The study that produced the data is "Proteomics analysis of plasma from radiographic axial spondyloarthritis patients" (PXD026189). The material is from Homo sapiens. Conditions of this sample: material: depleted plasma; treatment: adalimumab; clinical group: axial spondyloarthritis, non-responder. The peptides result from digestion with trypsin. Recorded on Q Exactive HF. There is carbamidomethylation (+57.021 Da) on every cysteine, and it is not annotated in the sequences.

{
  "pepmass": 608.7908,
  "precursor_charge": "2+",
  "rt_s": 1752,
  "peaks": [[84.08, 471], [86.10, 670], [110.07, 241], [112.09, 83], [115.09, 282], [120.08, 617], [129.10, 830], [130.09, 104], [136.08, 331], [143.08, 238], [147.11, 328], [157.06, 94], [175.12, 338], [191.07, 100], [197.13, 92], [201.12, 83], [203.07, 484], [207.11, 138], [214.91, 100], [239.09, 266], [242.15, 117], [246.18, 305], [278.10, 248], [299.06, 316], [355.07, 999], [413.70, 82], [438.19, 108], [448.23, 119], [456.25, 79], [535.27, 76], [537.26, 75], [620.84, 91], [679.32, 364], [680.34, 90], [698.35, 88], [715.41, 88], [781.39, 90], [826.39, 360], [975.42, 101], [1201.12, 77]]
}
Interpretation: AAVYHHFISDG
P(correct): 99%
Next best: none
Error: -0.2 ppm | Organism: Homo sapiens | Peptide ends: one end was not made by the enzyme | Order not shown by the fragments: Y4-H6, D10-G11
Assignments: immonium L/I 86.10, immonium H 110.07, a2 115.09, immonium F 120.08, immonium Y 136.08, b2 143.08, y2 191.07, b3 242.15, y3 278.10, b7^2 413.70, internal YHH 438.19, internal HHFI 535.27, b6 679.32, b7 826.39, y8 975.42